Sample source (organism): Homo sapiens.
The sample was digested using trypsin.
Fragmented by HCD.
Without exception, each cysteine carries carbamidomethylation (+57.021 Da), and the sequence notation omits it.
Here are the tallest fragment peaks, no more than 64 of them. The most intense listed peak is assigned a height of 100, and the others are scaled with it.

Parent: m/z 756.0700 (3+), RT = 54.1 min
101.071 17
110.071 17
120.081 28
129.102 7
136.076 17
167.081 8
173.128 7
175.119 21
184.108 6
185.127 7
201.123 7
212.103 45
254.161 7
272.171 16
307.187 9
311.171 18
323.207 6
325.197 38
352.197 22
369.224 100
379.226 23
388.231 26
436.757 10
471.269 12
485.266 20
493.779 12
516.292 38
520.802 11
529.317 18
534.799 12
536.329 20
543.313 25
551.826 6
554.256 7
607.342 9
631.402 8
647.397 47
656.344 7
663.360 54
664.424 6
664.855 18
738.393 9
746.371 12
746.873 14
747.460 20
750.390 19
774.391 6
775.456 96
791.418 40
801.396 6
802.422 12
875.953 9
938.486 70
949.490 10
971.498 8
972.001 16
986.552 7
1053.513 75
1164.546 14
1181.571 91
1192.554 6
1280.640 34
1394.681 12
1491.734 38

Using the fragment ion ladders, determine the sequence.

The precursor has m/z 756.0700 and charge 3+, which gives a neutral mass of 2265.188 Da.

y series, read from the C-terminus, beginning at water plus a proton (19.018):
y1 175.119: +156.101 = R
y2 272.171: +97.052 = P
y3 369.224: +97.053 = P
y4 516.292: +147.068 = F
y5 663.360: +147.068 = F
y6 791.418: +128.058 = Q
y7 938.486: +147.068 = F
y8 1053.513: +115.027 = D
y9 1181.571: +128.058 = Q
y10 1280.640: +99.069 = V
y11 1394.681: +114.041 = N
y12 1491.734: +97.053 = P
From the last y ion to the intact peptide (MH+): 774.46 = residues not identified by this step

We read the b series from the N-terminus, starting from a proton (1.007):
b ion 325.197: +324.190 = residues not identified by this step
b ion 647.397: +322.200 = residues not identified by this step
b ion 775.456: +128.059 = Q
b ion 986.552: +211.096 = a gap that fits N + P (order open)

So far the sequence reads [gap 324.190][gap 322.200]QPNVQDFQFFPPR, with masses in place of the unread parts.

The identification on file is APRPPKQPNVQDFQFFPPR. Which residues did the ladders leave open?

The gap of 324.190 is APR, calculated 324.191.
The gap of 322.200 is PPK, calculated 322.200.
Its calculated mass is 2265.181 Da, and the precursor gives 2265.188.

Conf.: 99%
Labelled peaks: y_1 +R = 175.119, y_2 +P = 272.171, y_3 +P = 369.224, y_4 +F = 516.292, y_5 +F = 663.360, y_6 +Q = 791.418, y_7 +F = 938.486, y_8 +D = 1053.513, y_9 +Q = 1181.571, y_10 +V = 1280.640, y_11 +N = 1394.681, y_12 +P = 1491.734, y_12^2 = 746.371, y_16^2 = 971.498, b_3 +APR = 325.197, b_6 +PPK = 647.397, b_7 +Q = 775.456, b_7^2 = 388.231, b_8^2 +P = 436.757, b_9 +N = 986.552, b_9^2 = 493.779, b_10^2 +V = 543.313, b_11^2 +Q = 607.342, b_12^2 +D = 664.855, b_13^2 +F = 738.393, b_14^2 +Q = 802.422, b_15^2 +F = 875.953, b_16^2 +F = 949.490, y_2-H2O = 254.161, y_3-NH3 = 352.197, y_6-NH3 = 774.391, y_9-NH3 = 1164.546, y_13-H2O^2 = 801.396, b_3-H2O = 307.187, b_7-H2O^2 = 379.226, b_9-NH3^2 = 485.266, b_10-NH3^2 = 534.799, b_12-NH3^2 = 656.344, a_7 = 747.460, precursor-NH3^3 = 750.390, internal PN-CO = 184.108, internal PN = 212.103, internal PNV = 311.171, internal PPK = 323.207, internal PNVQD = 554.256, imm(Q) = 101.071, imm(F) = 120.081, y_12^2 isotope = 746.873, y_16^2 isotope = 972.001